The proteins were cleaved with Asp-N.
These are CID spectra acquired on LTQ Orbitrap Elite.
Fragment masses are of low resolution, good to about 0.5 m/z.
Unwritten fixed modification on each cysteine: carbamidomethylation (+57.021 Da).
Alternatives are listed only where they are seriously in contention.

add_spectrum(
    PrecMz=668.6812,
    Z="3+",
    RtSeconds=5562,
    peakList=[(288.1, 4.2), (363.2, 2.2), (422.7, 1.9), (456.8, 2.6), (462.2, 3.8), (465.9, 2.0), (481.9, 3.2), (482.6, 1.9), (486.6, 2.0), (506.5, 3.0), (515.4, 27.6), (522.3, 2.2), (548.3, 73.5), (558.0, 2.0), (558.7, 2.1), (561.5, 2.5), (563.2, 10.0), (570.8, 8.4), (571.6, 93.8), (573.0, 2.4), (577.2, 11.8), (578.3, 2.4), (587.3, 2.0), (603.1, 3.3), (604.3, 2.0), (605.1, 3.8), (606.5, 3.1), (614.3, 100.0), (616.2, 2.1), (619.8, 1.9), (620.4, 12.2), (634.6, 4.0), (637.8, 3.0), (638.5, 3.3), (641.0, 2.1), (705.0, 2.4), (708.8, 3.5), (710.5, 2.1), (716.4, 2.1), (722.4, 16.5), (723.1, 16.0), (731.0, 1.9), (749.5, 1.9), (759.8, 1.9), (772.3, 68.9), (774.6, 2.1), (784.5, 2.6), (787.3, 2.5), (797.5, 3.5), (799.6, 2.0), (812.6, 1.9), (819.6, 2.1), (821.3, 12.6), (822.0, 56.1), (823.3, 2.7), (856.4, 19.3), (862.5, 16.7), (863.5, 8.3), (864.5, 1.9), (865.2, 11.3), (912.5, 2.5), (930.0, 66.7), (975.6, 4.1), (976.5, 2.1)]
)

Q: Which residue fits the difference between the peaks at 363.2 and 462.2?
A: The distance between the peaks is 99.0, which fits the residue mass of valine (V), 99.1.

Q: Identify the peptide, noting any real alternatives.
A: DDKSKVGEAVLPGFVVSEAG
Confidence: near certain

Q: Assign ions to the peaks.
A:
363.2 → y4
462.2 → y5
515.4 → b10^2
548.3 → b16^3
563.2 → b11-18^2 or b11-17^2
571.6 → b11^2
577.2 → b17^3
620.4 → b12^2
722.4 → b14^2
772.3 → b15^2
821.3 → b16^2
856.4 → b17-18^2 or b17-17^2
862.5 → y9
863.5 → y9+i
865.2 → b17^2
912.5 → b9-18
975.6 → y10
976.5 → y10+i

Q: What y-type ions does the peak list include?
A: y4, y5, y9 and y10.

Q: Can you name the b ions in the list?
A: b10, b11, b12, b14, b15, b16 and b17.

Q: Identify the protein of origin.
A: Phosphoglucomutase (SPBC32F12.10, O74374), residues 445 to 464.

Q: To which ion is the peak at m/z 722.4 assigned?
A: The ion b14^2 gives the peak at m/z 722.4; it corresponds to the first 14 residues (DDKSKVGEAVLPGF), charge 2+.